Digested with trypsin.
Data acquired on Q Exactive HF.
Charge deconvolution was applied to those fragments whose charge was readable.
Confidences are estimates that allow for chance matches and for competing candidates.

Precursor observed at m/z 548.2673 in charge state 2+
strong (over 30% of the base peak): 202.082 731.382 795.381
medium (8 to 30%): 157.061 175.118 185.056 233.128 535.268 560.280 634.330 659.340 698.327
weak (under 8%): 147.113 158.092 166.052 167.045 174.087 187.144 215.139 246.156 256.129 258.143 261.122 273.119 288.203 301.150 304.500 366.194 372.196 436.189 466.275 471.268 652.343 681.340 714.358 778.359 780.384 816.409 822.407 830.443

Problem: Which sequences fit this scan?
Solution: SNVPYVM[Oxidation]NR
Reliability: 99%

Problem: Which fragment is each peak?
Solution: 175.118 is y_1, 535.268 is y_4, 698.327 is y_5, 795.381 is y_6, 202.082 is b_2, 301.150 is b_3, 158.092 is y_1-NH3, 372.196 is y_3-CH4SO, 471.268 is y_4-CH4SO, 634.330 is y_5-CH4SO, 731.382 is y_6-CH4SO, 778.359 is y_6-NH3, 185.056 is b_2-NH3, 174.087 is a_2, 233.128 is int PY-CO, 261.122 is int PY

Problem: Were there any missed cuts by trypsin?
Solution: No missed cleavages.

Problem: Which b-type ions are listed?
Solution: b2 and b3.

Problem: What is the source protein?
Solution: Acetyl-CoA acetyltransferase, mitochondrial (ACAT1, P24752), residues 157 to 165.

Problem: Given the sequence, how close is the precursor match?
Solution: The mass error is +2.0 ppm, as the calculated m/z is 548.2662.